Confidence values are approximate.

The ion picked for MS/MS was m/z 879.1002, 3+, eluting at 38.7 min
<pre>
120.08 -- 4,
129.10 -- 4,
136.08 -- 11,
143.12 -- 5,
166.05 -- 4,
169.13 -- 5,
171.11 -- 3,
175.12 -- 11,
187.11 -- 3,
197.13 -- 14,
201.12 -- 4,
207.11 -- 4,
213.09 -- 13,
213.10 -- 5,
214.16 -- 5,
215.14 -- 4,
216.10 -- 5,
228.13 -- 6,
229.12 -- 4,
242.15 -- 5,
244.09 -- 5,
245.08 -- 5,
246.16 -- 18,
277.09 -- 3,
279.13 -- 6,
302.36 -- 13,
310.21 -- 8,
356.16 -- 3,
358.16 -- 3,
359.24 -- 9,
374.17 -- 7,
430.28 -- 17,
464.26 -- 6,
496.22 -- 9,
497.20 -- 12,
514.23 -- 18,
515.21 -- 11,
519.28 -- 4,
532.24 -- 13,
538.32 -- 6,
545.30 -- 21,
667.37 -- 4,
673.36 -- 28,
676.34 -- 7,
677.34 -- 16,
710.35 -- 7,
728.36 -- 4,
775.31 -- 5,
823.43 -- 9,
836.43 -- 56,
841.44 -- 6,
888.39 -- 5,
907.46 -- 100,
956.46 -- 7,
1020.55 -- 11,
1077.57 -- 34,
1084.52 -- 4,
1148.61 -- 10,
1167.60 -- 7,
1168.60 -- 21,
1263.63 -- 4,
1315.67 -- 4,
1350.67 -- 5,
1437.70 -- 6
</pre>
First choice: ASNTGTPVILDESSDAGIAYQDAIAR
P(correct): 0.99
Could also be: none in contention
Mods: none | Calculated mass: 2634.2773 Da | Matched intensity: 73% | Bonds covered: 18 of 25 | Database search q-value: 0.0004 | Protein's organism: Legionella pneumophila | Neutral mass: 2634.279 Da | Order not shown by the fragments: A1-T4, G5-T6, P7-V8, L10-E12
Identified fragments: y8 907.46, y7 836.43, y10 1077.57, y6 673.36, y5 545.30, y2 246.16, b6-H2O 514.23, y4 430.28, internal PV 197.13, b6 532.24, y1 175.12, imm(Y) 136.08, b6-NH3 515.21, y9 1020.55, y11 1148.61, y3 359.24, b9-H2O 823.43, internal PVI 310.21, b4 374.17, b8-H2O 710.35, y14 1437.70, b9 841.44, internal PVILD 538.32, internal AGI 242.15, internal GI-CO 143.12, internal QD 244.09, internal PV-CO 169.13, internal DE 245.08, internal NT 216.10, y13 1350.67, y12 1263.63, internal PVILDE 667.37, internal LD-CO 201.12, internal LD 229.12, b8 728.36, b4-H2O 356.16, internal LDE 358.16, internal GI 171.11

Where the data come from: Sample organism: Legionella pneumophila. Enzyme: trypsin. These are HCD spectra acquired on Q Exactive.